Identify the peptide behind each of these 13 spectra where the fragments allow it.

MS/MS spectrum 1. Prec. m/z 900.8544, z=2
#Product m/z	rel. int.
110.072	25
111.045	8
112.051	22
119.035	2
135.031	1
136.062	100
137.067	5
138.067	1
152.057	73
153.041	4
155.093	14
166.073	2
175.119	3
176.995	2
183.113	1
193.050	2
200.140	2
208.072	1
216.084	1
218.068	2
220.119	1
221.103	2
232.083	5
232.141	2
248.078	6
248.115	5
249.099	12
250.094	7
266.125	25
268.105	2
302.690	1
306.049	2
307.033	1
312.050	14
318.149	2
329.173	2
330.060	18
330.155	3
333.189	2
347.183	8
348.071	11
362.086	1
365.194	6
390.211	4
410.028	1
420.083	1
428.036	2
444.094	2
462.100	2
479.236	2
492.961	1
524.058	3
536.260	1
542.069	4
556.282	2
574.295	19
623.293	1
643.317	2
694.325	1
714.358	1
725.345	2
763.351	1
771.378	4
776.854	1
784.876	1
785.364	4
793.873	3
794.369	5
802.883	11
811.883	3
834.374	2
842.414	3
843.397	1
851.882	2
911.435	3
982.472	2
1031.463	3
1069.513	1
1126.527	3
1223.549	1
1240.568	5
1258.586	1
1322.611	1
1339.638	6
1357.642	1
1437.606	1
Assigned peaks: 175.119 [y1 +R], 232.141 [y2 +G], 333.189 [y3 +T], 390.211 [y4 +G], 574.295 [y6 +PS], 266.125 [b2 +HQ], 365.194 [b3 +V], 479.236 [b4 +N], 536.260 [b5 +G], 623.293 [b6 +S], 694.325 [b7 +A], 556.282 [y6-H2O], 643.317 [y7-H3PO4], 714.358 [y8-H3PO4], 771.378 [y9-H3PO4], 842.414 [y10-H3PO4], 1437.606 [y16-H3PO4], 248.115 [b2-H2O], 249.099 [b2-NH3], 347.183 [b3-H2O], 763.351 [b8-H3PO4], 110.072 [imm. H]
Assignment: HQVNGSAS[Phospho]AGAS[Phospho]PSGTGR
Estimated confidence: 0.98
Runners-up: nothing close
Calculated mass: 1799.6989 Da
Share of listed intensity explained: 25%
Backbone bonds with an ion: 11 of 17
Protein match: Zinc finger PHD-type domain-containing protein (NCU09388, Q7SCV6)
Order taken from the database: H1-Q2, S8-S12, P13-S14

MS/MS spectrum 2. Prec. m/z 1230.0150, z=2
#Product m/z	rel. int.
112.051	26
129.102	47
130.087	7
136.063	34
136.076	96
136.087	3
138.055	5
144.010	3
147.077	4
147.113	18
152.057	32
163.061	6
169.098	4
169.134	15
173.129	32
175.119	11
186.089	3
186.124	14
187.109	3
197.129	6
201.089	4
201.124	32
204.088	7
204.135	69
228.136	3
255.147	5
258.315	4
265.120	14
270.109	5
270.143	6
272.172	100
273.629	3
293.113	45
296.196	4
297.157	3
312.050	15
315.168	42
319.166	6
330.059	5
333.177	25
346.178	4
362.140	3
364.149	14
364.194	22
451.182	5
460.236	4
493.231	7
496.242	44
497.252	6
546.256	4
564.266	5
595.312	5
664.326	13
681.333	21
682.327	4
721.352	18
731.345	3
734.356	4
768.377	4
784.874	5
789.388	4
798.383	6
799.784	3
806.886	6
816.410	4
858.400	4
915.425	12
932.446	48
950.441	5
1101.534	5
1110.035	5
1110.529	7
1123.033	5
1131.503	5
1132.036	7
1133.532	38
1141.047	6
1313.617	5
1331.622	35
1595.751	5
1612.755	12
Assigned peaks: 147.113 [y1 +K], 204.135 [y2 +G], 333.177 [y3 +E], 496.242 [y4 +Y], 595.312 [y5 +V], 201.124 [b2 +SL], 493.231 [b4 +YE], 564.266 [b5 +A], 129.102 [y1-H2O], 130.087 [y1-NH3], 186.124 [y2-H2O], 187.109 [y2-NH3], 315.168 [y3-H2O], 664.326 [y6-H3PO4], 721.352 [y7-H3PO4], 932.446 [y9-H3PO4], 346.178 [b3-H2O], 546.256 [b5-H2O], 1331.622 [b13-H3PO4], 173.129 [a2], 201.089 [int EA], 265.120 [int YE-CO], 293.113 [int YE], 364.149 [int YEA], 451.182 [int YEAS], 497.252 [int PGGER], 136.076 [imm. Y]
Assignment: SLYEASPGGERTT[Phospho]PNGS[Phospho]VYEGK
Estimated confidence: 0.65
Runners-up: SLYEASPGGERT[Phospho]TPNGS[Phospho]VYEGK (prob. 0.25); SLYEAS[Phospho]PGGERTTPNGS[Phospho]VYEGK (prob. 0.05)
Protein match: VASt domain-containing protein (NCU06999, V5IMX1)

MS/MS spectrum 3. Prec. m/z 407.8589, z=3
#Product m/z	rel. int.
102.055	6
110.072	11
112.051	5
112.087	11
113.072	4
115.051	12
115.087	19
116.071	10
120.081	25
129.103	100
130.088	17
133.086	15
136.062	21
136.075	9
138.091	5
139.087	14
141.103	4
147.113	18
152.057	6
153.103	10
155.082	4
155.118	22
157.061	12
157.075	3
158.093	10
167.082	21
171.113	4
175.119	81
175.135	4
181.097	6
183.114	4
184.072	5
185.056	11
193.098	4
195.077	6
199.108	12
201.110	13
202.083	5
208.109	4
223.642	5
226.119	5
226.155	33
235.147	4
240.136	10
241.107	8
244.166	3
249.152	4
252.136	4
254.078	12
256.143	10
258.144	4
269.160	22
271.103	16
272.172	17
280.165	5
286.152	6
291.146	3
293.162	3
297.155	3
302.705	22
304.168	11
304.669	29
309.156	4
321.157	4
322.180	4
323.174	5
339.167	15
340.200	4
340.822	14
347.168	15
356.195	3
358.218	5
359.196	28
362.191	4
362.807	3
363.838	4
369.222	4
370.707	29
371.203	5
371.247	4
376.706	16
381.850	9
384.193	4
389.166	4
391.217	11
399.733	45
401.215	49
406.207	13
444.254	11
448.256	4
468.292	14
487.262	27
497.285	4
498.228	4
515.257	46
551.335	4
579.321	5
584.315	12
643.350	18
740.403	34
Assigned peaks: 175.119 [y1 +R], 401.215 [y3 +PE], 201.110 [y3++], 515.257 [y4 +N], 643.350 [y5 +K], 322.180 [y5++], 740.403 [y6 +P], 370.707 [y6++], 202.083 [b2 +SN], 158.093 [y1-NH3], 286.152 [y2-H2O], 498.228 [y4-NH3], 184.072 [b2-H2O], 185.056 [b2-NH3], 271.103 [b3-H3PO4], 384.193 [b4-H3PO4], 362.191 [b7-H3PO4++], 340.200 [int PKN], 102.055 [imm. E], 112.087 [imm. R-NH3]
Assignment: SNS[Phospho]IPKNPER
Estimated confidence: 0.85
Runners-up: S[Phospho]NSIPKNPER (prob. 0.10)
Calculated mass: 1220.5551 Da
Share of listed intensity explained: 28%
Backbone bonds with an ion: 6 of 9
Protein match: Protein kinase (stk-49, Q7S6G1)
Order taken from the database: S1-N2, S3-I4, P8-E9

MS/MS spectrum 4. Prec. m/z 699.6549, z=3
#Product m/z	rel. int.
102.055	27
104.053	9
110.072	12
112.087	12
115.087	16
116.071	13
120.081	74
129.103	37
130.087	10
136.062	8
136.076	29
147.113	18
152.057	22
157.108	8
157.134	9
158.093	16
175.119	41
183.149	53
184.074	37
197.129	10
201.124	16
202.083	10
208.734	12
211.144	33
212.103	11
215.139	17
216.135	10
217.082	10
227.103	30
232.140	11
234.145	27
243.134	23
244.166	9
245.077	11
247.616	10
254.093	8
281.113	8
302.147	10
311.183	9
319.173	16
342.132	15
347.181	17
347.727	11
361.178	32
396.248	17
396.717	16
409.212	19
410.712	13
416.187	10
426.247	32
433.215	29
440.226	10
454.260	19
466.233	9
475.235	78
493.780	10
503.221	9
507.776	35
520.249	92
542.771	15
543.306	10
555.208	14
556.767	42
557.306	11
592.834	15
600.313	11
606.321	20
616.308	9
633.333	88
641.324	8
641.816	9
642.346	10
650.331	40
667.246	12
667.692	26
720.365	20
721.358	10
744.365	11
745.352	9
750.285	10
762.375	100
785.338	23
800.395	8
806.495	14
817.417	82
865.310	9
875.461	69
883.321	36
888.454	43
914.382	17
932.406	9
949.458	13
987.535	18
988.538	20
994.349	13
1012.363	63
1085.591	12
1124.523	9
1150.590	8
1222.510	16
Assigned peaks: 175.119 [y1 +R], 232.140 [y2 +G], 319.173 [y3 +S], 433.215 [y4 +N], 520.249 [y5 +S], 633.333 [y6 +L], 762.375 [y7 +E], 875.461 [y8 +L], 988.538 [y9 +L], 1085.591 [y10 +P], 543.306 [y10++], 667.246 [b5], 883.321 [b7 +TD], 1012.363 [b8 +E], 555.208 [b9++ +P], 1222.510 [b10 +L], 157.108 [y1-H2O], 158.093 [y1-NH3], 302.147 [y3-NH3], 416.187 [y4-NH3], 503.221 [y5-NH3], 616.308 [y6-NH3], 744.365 [y7-H2O], 745.352 [y7-NH3], 311.183 [b3-H3PO4], 440.226 [b4-H3PO4], 750.285 [b6-H2O], 785.338 [b7-H3PO4], 865.310 [b7-H2O], 914.382 [b8-H3PO4], 994.349 [b8-H2O], 1124.523 [b10-H3PO4], 342.132 [int DEP], 102.055 [imm. E], 112.087 [imm. R-NH3]
Assignment: ART[Phospho]EETDEPLLELSNSGR
Estimated confidence: 0.99
Runners-up: nothing close
Calculated mass: 2095.9423 Da
Share of listed intensity explained: 39%
Backbone bonds with an ion: 12 of 17
Protein match: AAA+ ATPase domain-containing protein (NCU06484, Q7RYJ0)
Order taken from the database: A1-E5, T6-D7

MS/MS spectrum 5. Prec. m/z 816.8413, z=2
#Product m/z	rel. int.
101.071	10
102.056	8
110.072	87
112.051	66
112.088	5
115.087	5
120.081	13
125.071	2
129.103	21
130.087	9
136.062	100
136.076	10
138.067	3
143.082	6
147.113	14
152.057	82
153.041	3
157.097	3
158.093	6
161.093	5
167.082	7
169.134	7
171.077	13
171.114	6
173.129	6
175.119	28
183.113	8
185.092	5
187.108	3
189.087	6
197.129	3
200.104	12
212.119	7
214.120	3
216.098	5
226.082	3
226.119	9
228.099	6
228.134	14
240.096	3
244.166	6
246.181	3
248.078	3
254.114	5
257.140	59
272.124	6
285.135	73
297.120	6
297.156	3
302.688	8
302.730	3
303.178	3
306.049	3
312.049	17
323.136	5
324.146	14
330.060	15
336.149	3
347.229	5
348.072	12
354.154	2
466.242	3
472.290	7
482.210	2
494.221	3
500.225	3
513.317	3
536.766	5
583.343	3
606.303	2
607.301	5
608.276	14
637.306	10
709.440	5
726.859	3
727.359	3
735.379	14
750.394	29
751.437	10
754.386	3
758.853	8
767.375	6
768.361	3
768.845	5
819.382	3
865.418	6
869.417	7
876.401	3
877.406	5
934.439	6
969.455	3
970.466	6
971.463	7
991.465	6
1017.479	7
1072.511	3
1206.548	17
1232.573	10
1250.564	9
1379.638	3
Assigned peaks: 175.119 [y1 +R], 303.178 [y2 +Q], 466.242 [y3 +Y], 637.306 [y5 +GN], 750.394 [y6 +L], 865.418 [y7 +D], 285.135 [b2 +HF], 500.225 [b4 +SQ], 158.093 [y1-NH3], 934.439 [y8-H3PO4], 354.154 [b3-H2O], 257.140 [a2], 101.071 [imm. Q], 110.072 [imm. H], 112.088 [imm. R-NH3], 120.081 [imm. F], 136.076 [imm. Y]
Assignment: HFSQTS[Phospho]DLGNYQR
Estimated confidence: 0.75
Runners-up: HFSQT[Phospho]SDLGNYQR (prob. 0.20)
Protein match: Phospholipid-transporting ATPase (NCU00352, Q7RZL3)

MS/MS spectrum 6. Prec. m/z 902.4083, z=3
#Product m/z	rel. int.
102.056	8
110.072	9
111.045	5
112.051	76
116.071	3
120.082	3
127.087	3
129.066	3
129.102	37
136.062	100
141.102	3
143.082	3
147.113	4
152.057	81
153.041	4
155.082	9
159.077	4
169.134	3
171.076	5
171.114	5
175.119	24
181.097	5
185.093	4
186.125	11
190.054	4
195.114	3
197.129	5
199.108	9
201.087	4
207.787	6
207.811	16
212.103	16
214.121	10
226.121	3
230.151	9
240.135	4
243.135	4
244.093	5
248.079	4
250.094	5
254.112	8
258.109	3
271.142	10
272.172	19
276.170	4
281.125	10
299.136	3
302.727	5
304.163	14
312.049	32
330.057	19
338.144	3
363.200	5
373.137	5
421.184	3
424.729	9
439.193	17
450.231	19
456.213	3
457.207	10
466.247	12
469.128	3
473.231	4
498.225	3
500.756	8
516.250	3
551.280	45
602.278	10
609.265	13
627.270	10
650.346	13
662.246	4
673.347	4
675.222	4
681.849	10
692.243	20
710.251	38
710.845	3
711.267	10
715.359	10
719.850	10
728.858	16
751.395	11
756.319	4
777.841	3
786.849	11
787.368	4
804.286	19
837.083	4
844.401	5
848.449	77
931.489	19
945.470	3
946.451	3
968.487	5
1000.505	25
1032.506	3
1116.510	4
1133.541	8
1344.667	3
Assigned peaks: 175.119 [y1 +R], 276.170 [y2 +T], 363.200 [y3 +S], 450.231 [y4 +S], 551.280 [y5 +T], 650.346 [y6 +V], 751.395 [y7 +T], 848.449 [y8 +P], 424.729 [y8++], 1116.510 [y10 +ST[Phospho]], 609.265 [y11++ +T], 786.849 [y16++], 230.151 [b2 +TK], 473.231 [b5 +DGA], 602.278 [b6 +E], 715.359 [b7 +I], 844.401 [b8 +E], 945.470 [b9 +T], 1133.541 [b11 +ST], 931.489 [y9-H3PO4], 466.247 [y9-H3PO4++], 777.841 [y16-H2O++], 456.213 [b5-NH3], 212.103 [int PGG], 244.093 [int DGA], 258.109 [int GAE], 299.136 [int PGGS], 373.137 [int DGAE], 457.207 [int PGGSGT], 102.056 [imm. E]
Assignment: TKDGAEIETSTPGGSGTST[Phospho]PTVTSSTR
Estimated confidence: 0.90
Runners-up: nothing close
Calculated mass: 2704.2076 Da
Share of listed intensity explained: 31%
Backbone bonds with an ion: 17 of 26
Protein match: Protein pxr-1 (pxr-1, Q7SHT5)
Order taken from the database: T1-K2, D3-A5, S10-T11, P12-G16, S18-T19

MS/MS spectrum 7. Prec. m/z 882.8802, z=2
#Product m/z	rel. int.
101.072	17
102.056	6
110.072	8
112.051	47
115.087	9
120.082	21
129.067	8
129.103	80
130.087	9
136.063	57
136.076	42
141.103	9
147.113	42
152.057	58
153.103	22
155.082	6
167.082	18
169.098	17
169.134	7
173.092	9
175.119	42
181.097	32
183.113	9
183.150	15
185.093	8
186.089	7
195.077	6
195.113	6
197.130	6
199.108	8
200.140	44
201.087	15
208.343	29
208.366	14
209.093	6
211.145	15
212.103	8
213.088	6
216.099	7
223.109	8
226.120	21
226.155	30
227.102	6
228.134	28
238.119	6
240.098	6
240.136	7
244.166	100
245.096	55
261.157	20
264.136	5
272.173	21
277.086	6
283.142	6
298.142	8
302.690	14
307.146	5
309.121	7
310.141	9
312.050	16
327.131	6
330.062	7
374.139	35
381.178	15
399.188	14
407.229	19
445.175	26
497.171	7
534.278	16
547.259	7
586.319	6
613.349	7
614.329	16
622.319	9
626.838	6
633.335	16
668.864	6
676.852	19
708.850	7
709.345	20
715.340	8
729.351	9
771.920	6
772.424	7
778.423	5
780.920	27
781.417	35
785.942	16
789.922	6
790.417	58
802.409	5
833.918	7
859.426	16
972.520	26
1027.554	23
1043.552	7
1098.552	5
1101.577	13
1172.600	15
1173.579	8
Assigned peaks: 147.113 [y1 +K], 244.166 [y2 +P], 407.229 [y3 +Y], 622.319 [y5 +SQ], 790.417 [y7 +PA], 129.103 [y1-H2O], 130.087 [y1-NH3], 226.155 [y2-H2O], 859.426 [y8-H3PO4], 972.520 [y9-H3PO4], 1043.552 [y10-H3PO4], 1172.600 [y11-H3PO4], 708.850 [y13-H3PO4++], 223.109 [a2], 374.139 [int PM[Oxidation]E], 445.175 [int PM[Oxidation]EA], 101.072 [imm. Q], 102.056 [imm. E], 136.076 [imm. Y]
Assignment: YSPM[Oxidation]EALS[Phospho]PASQYPK
Estimated confidence: 0.98
Runners-up: nothing close
Calculated mass: 1763.7478 Da
Share of listed intensity explained: 32%
Backbone bonds with an ion: 5 of 14
Protein match: Protein kinase Yak1 (prk-2, Q7SBT7)
Order taken from the database: Y1-S8, P9-A10, S11-Q12

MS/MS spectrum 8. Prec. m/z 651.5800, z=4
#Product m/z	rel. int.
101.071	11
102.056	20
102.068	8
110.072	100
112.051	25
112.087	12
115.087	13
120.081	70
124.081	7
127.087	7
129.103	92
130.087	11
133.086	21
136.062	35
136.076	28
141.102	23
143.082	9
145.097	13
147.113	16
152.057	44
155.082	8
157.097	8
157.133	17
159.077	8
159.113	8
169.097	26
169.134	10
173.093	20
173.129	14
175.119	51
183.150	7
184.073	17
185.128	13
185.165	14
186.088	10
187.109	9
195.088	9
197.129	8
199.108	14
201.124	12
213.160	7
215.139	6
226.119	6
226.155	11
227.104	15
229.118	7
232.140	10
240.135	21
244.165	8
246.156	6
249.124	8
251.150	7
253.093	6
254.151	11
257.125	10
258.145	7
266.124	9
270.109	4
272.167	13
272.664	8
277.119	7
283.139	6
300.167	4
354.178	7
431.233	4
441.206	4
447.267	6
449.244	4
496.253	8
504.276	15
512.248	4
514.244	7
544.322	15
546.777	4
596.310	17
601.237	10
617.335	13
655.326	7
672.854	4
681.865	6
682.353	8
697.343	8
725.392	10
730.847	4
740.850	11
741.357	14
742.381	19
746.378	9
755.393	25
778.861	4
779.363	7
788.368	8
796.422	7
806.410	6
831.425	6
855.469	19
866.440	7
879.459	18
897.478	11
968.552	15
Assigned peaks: 175.119 [y1 +R], 232.140 [y2 +G], 447.267 [y4 +SK], 544.322 [y5 +P], 272.664 [y5++], 730.847 [y13++], 258.145 [b2 +EK], 725.392 [b6], 796.422 [b7 +A], 897.478 [b8 +T], 449.244 [b8++], 742.381 [y7-H3PO4], 855.469 [y8-H3PO4], 968.552 [y9-H3PO4], 617.335 [y12-H3PO4++], 681.865 [y13-H3PO4++], 755.393 [y14-H3PO4++], 240.135 [b2-H2O], 879.459 [b8-H2O], 102.056 [a1], 266.124 [int AGH], 110.072 [imm. H], 112.087 [imm. R-NH3], 120.081 [imm. F]
Assignment: EKRPVDATVFEAGHLIES[Phospho]PSKGR
Estimated confidence: 0.99
Runners-up: nothing close
Calculated mass: 2602.2905 Da
Share of listed intensity explained: 35%
Backbone bonds with an ion: 9 of 22
Protein match: RNA-dependent RNA polymerase (qde-1, Q1K6C4)
Order taken from the database: E1-K2, R3-D6, V9-F10, E11-S18, S20-K21

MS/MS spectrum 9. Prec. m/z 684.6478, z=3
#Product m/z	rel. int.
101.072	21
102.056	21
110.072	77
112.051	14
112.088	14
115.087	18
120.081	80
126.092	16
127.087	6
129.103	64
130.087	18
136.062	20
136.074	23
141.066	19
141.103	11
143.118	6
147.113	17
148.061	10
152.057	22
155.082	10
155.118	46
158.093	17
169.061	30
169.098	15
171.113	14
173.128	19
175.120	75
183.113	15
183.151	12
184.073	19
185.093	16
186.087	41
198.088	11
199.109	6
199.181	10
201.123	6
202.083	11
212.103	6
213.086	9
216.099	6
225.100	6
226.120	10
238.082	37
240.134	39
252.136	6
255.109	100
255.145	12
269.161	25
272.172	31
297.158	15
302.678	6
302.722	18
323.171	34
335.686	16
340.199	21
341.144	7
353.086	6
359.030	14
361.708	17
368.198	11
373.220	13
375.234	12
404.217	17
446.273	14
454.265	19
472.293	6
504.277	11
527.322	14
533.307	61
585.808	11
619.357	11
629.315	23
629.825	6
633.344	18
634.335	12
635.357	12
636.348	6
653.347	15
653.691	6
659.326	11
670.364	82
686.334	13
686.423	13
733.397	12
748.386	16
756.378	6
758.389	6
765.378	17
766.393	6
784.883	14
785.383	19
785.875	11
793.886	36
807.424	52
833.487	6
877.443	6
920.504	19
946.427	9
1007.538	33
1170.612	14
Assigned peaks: 175.120 [y1 +R], 375.234 [y3 +TV], 446.273 [y4 +A], 533.307 [y5 +S], 670.364 [y6 +H], 335.686 [y6++], 807.424 [y7 +H], 404.217 [y7++], 920.504 [y8 +L], 1007.538 [y9 +S], 504.277 [y9++], 1170.612 [y10 +Y], 585.808 [y10++], 629.315 [y11++ +S], 686.334 [y12++ +N], 765.378 [y14++ +GT], 793.886 [y15++ +G], 186.087 [b2 +AN], 353.086 [b3 +S[Phospho]], 653.347 [y6-NH3], 756.378 [y14-H2O++], 784.883 [y15-H2O++], 785.383 [y15-NH3++], 169.061 [b2-NH3], 255.109 [b3-H3PO4], 368.198 [b4-H3PO4], 158.093 [a2], 143.118 [int LG-CO], 171.113 [int LG], 173.128 [int SL-CO], 183.113 [int SL-H2O], 184.073 [int NS-H2O], 198.088 [int TN-H2O], 201.123 [int SL], 202.083 [int NS], 216.099 [int TN], 225.100 [int HS], 110.072 [imm. H], 112.088 [imm. R-NH3], 136.074 [imm. Y]
Assignment: ANS[Phospho]LGGTNSYSLHHSATVR
Estimated confidence: 0.99
Runners-up: nothing close
Calculated mass: 2050.9222 Da
Share of listed intensity explained: 50%
Backbone bonds with an ion: 15 of 18
Protein match: DNA repair and recombination protein RAD5C (NCU05246, Q7S8T9)
Order taken from the database: A1-N2, G6-T7, T17-V18

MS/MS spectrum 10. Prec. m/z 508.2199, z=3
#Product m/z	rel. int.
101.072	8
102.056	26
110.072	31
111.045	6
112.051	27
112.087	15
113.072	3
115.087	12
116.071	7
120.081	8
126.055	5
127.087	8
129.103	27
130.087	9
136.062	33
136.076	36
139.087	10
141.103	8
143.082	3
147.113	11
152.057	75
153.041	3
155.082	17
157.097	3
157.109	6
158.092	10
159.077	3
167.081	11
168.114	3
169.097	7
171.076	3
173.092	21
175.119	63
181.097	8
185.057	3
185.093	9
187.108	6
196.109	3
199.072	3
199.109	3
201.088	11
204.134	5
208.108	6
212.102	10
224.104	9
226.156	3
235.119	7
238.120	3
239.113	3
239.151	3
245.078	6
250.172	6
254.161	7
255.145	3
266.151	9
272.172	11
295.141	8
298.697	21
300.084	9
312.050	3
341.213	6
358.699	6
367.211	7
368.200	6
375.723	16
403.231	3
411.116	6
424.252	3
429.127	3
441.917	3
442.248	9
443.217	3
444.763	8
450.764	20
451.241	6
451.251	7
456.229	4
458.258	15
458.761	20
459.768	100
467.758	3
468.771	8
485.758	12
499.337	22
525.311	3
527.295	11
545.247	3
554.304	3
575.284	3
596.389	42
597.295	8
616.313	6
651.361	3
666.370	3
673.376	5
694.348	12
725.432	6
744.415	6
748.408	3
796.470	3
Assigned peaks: 175.119 [y1 +R], 499.337 [y4 +PKV], 250.172 [y4++], 596.389 [y5 +P], 298.697 [y5++], 725.432 [y6 +E], 796.470 [y7 +A], 201.088 [b2 +AE], 157.109 [y1-H2O], 158.092 [y1-NH3], 173.092 [a2], 102.056 [imm. E], 112.087 [imm. R-NH3]
Assignment: AES[Phospho]DDEAEPPKVR
Estimated confidence: 0.99
Runners-up: nothing close
Calculated mass: 1521.6348 Da
Share of listed intensity explained: 23%
Backbone bonds with an ion: 6 of 12
Protein match: Uncharacterized protein (NCU00388, Q7RYS2)
Order taken from the database: A1-E2, S3-E6, P10-V12

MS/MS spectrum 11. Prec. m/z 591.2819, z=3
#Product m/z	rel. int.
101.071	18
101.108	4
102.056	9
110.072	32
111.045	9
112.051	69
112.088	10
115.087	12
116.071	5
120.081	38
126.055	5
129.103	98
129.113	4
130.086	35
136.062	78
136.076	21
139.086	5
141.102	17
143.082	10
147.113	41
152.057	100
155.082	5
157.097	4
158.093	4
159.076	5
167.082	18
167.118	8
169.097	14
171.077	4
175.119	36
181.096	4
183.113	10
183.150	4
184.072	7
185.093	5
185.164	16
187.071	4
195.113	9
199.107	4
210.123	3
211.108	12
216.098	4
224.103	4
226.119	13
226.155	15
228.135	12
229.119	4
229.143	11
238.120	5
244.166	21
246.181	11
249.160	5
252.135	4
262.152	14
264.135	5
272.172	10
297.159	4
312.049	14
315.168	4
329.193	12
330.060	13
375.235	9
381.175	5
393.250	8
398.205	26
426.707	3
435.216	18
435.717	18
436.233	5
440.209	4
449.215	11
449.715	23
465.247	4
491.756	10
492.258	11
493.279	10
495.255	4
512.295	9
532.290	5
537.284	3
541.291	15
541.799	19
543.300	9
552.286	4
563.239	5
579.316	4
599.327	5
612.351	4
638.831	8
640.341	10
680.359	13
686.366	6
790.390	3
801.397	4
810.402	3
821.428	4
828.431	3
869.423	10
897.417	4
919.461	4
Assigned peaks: 147.113 [y1 +K], 246.181 [y2 +V], 393.250 [y3 +F], 579.316 [y5 +GE], 680.359 [y6 +T], 638.831 [y11++], 315.168 [b3 +KAD], 129.103 [y1-H2O], 130.086 [y1-NH3], 919.461 [y8-NH3], 183.113 [b2-NH3], 297.159 [b3-H2O], 398.205 [b4-H3PO4], 495.255 [b5-H3PO4], 101.108 [a1], 101.071 [imm. Q], 102.056 [imm. E], 120.081 [imm. F]
Assignment: KADT[Phospho]PKDQQTGEFVK
Estimated confidence: 0.99
Runners-up: nothing close
Calculated mass: 1770.8189 Da
Share of listed intensity explained: 26%
Backbone bonds with an ion: 7 of 14
Protein match: 60S ribosomal protein L13 (un-25, Q7S709)
Order taken from the database: K1-D3, P5-Q9, G11-E12

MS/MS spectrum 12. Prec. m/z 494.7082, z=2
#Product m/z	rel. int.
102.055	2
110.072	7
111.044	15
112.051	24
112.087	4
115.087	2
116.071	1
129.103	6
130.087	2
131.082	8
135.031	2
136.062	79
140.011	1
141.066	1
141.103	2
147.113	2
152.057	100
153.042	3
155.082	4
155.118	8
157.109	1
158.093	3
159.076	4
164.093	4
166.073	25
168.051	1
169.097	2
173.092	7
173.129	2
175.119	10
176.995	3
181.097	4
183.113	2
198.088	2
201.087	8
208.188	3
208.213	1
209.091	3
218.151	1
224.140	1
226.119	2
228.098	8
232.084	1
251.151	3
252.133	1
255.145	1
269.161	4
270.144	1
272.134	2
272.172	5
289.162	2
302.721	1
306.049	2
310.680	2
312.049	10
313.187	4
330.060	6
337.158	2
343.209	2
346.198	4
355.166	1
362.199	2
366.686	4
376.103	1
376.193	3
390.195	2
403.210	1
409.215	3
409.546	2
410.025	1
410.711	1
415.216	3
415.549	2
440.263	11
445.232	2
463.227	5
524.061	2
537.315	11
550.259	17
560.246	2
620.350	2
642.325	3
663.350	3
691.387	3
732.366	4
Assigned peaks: 175.119 [y1 +R], 289.162 [y3 +GG], 376.193 [y4 +S], 463.227 [y5 +S], 550.259 [y6 +S], 663.350 [y7 +I], 159.076 [b2 +SA], 157.109 [y1-H2O], 158.093 [y1-NH3], 272.134 [y3-NH3], 732.366 [y8-H3PO4], 366.686 [y8-H3PO4++], 141.066 [b2-H2O], 228.098 [b3-H3PO4], 131.082 [a2], 112.087 [imm. R-NH3]
Assignment: SAS[Phospho]ISSSGGR
Estimated confidence: 0.90
Runners-up: nothing close
Calculated mass: 987.4023 Da
Share of listed intensity explained: 15%
Backbone bonds with an ion: 7 of 9
Protein match: Calcium/calmodulin-dependent protein kinase (camk-3, Q7SBJ3)
Order taken from the database: S1-A2

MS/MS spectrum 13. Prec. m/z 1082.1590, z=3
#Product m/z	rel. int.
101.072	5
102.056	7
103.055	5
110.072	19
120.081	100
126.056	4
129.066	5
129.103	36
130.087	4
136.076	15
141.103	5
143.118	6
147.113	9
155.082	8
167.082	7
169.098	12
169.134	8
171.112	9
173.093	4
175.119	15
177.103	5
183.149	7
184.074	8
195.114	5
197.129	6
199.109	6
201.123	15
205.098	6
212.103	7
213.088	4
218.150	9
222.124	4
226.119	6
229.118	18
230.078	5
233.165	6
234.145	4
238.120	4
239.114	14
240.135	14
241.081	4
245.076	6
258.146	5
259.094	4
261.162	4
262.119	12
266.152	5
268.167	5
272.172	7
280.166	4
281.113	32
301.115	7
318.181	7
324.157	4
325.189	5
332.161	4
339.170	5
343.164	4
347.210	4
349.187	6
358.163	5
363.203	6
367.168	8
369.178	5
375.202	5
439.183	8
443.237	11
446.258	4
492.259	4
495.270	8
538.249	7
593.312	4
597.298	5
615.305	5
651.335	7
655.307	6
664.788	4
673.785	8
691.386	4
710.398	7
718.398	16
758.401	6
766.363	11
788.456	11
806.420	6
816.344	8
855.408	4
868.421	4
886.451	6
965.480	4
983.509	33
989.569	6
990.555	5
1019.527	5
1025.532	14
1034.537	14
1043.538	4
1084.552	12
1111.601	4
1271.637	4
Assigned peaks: 147.113 [y1 +K], 218.150 [y2 +A], 446.258 [y4 +LD], 886.451 [y8], 983.509 [y9 +P], 492.259 [y9++], 1084.552 [y10 +T], 239.114 [b2 +HT], 367.168 [b4 +GA], 495.270 [b5 +K], 691.386 [b7 +PV], 806.420 [b8 +D], 129.103 [y1-H2O], 130.087 [y1-NH3], 201.123 [y2-NH3], 965.480 [y9-H2O], 538.249 [b11-H2O++], 102.056 [imm. E], 110.072 [imm. H]
Assignment: HTGAKPVDGDDSSDIGDVAGS[Phospho]VTPPEDVLDAK
Estimated confidence: 0.40
Runners-up: HTGAKPVDGDDSS[Phospho]DIGDVAGSVTPPEDVLDAK (prob. 0.30); HTGAKPVDGDDS[Phospho]SDIGDVAGSVTPPEDVLDAK (prob. 0.20)
Protein match: Calcium-transporting ATPase (pmr-1, Q1K905)

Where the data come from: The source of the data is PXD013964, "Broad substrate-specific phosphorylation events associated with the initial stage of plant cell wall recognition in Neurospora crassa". Biological source: Neurospora crassa. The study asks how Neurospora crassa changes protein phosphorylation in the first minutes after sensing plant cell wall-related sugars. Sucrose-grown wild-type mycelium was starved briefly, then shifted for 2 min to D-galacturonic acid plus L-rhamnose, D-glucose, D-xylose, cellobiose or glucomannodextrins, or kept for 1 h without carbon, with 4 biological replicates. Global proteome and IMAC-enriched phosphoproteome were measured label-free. Digestion protease: trypsin. Acquisition was done on Q Exactive.